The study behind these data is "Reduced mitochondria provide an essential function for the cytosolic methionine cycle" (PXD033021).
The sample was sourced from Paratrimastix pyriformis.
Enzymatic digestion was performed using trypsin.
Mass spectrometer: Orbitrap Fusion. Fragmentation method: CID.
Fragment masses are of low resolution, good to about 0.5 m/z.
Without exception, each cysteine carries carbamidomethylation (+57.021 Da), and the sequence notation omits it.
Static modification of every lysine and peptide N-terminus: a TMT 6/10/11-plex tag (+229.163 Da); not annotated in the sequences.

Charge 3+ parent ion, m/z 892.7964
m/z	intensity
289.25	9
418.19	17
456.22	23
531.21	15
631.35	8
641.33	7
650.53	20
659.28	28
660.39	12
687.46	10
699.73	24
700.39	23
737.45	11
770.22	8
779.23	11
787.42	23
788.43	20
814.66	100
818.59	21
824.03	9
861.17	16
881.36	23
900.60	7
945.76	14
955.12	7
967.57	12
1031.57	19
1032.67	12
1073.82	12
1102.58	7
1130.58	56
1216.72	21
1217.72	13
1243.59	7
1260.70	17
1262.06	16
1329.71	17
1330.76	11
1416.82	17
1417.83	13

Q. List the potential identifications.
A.
- VDALGESTDVTVGTAMLQQLENR (confidence 0.99)

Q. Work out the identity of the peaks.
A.
289.25  y2+
418.19  y3+
531.21  y4+
641.33  y5-H2O+
650.53  b11-H2O++
659.28  b11++ or y5+
737.45  b13++
779.23  b14-H2O++
787.42  y6+
814.66  b15-H2O++ or b6+
900.60  y7+
945.76  b17++
1031.57  y8+
1032.67  y8+ 13C
1073.82  b19++
1102.58  y9+
1130.58  b20++
1216.72  b10+
1217.72  b10+ 13C
1243.59  y11-NH3+
1260.70  y11+
1416.82  b12+
1417.83  b12+ 13C